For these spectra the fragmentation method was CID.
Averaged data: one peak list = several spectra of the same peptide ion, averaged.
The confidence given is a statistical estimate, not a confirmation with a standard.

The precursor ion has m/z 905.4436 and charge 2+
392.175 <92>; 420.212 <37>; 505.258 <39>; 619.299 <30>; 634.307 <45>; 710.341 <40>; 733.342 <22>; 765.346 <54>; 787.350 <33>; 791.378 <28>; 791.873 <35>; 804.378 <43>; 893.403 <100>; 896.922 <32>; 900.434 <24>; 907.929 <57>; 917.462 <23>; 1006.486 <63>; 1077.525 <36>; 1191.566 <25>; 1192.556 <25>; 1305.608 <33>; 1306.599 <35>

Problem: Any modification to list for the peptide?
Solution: No modifications to list.

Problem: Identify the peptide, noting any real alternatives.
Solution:
- DLYINNAIQMDVTGSR | firm, 99%

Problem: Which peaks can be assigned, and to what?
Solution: 392.175 (b3), 420.212 (y4), 505.258 (b4), 619.299 (b5), 634.307 (y6), 733.342 (b6), 765.346 (y7), 787.350 (b7-NH3), 791.378 (y14 2+), 791.873 (y14 2+ isotope), 804.378 (b7), 893.403 (y8), 896.922 (precursor-NH3 2+), 900.434 (b8-NH3), 917.462 (b8), 1006.486 (y9), 1077.525 (y10), 1191.566 (y11), 1192.556 (y11 isotope), 1305.608 (y12), 1306.599 (y12 isotope)